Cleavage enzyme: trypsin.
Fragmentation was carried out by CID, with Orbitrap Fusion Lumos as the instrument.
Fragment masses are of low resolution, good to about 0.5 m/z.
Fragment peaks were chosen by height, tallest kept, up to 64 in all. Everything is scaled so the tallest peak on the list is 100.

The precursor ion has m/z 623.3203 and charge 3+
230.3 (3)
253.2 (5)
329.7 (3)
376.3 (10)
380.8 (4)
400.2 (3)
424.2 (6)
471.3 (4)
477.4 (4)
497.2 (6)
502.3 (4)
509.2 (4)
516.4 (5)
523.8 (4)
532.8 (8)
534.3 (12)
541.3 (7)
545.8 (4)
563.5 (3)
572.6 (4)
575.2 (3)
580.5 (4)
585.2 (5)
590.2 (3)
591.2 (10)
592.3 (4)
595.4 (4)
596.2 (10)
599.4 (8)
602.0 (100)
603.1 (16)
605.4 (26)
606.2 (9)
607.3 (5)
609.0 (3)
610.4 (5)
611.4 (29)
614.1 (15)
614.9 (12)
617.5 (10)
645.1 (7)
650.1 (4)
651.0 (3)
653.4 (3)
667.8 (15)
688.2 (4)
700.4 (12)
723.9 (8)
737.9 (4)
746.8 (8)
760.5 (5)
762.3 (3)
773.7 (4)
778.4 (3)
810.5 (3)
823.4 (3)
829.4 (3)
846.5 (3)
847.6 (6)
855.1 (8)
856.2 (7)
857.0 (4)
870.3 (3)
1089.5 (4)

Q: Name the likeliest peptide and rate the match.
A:
  (tmt)-LQTQM(ox)DQDEGTK(tmt): 99%

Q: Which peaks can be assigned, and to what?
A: y1 376.3, y2 477.4, y3 534.3, y5 778.4, b2 471.3, b4 700.4, b5 847.6, b7^2+ 545.8, b9^2+ 667.8, y3-18 516.4, y5-18 760.5, b5-18 829.4, p-18^3+ 617.5

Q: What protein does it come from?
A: Conserved oligomeric Golgi complex subunit 3 (COG3, Q96JB2), residues 115 to 126.

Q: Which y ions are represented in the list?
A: y1, y2, y3 and y5.